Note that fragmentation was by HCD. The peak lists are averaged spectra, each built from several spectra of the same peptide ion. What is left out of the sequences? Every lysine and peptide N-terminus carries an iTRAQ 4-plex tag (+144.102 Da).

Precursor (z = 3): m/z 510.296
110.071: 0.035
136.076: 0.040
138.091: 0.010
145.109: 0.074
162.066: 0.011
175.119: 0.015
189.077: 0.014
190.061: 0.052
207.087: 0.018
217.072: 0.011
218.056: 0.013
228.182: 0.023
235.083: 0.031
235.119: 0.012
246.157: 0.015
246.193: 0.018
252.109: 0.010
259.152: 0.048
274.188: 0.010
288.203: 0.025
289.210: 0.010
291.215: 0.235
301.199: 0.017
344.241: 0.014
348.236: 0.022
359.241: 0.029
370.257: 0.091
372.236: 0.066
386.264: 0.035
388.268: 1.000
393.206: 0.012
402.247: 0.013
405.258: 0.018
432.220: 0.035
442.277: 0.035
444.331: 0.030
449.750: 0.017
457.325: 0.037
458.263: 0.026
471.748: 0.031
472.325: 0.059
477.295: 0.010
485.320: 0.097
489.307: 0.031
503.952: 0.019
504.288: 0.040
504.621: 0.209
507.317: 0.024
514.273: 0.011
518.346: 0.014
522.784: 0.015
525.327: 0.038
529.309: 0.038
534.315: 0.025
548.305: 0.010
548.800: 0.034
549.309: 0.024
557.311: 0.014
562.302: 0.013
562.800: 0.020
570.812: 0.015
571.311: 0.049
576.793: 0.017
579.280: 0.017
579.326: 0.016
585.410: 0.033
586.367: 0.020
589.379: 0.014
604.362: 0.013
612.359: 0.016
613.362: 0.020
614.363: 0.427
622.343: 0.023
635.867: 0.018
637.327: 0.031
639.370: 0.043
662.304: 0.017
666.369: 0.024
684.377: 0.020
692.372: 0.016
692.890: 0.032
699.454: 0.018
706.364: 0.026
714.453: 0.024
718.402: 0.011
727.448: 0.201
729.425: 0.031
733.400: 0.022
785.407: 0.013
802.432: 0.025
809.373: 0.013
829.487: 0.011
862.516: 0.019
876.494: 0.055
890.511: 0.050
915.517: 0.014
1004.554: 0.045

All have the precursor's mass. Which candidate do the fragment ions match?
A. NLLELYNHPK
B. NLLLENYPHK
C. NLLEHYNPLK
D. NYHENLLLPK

A fits best. b and y ions matched in the spectrum: 18 for A, 11 for B, 10 for C and 5 for D.

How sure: near certain
Fragment matches:
  388.268 y2
  614.363 b4
  291.215 y1
  504.621 precursor-NH3^3
  727.448 b5
  485.320 b3
  370.257 y2-H2O
  145.109 cleaved tag
  372.236 b2
  890.511 b6
  571.311 b8^2
  259.152 b1
  1004.554 b7
  639.370 y4
  136.076 immonium Y
  504.288 precursor-H2O^3
  525.327 y3
  457.325 a3
  110.071 immonium H
  458.263 y6^2
  802.432 y5
  507.317 y3-H2O
  622.343 y4-NH3
  586.367 a4
  562.800 b8-NH3^2
  862.516 a6
  699.454 a5
  635.867 y9^2
  449.750 y6-NH3^2
  579.326 y8^2
  570.812 y8-NH3^2
  522.784 y7^2
  344.241 a2
  915.517 y6
  562.302 b8-H2O^2
  785.407 y5-NH3
  235.119 int. HP
  393.206 y5-NH3^2
  514.273 y7-NH3^2
  252.109 int. NH
  274.188 y1-NH3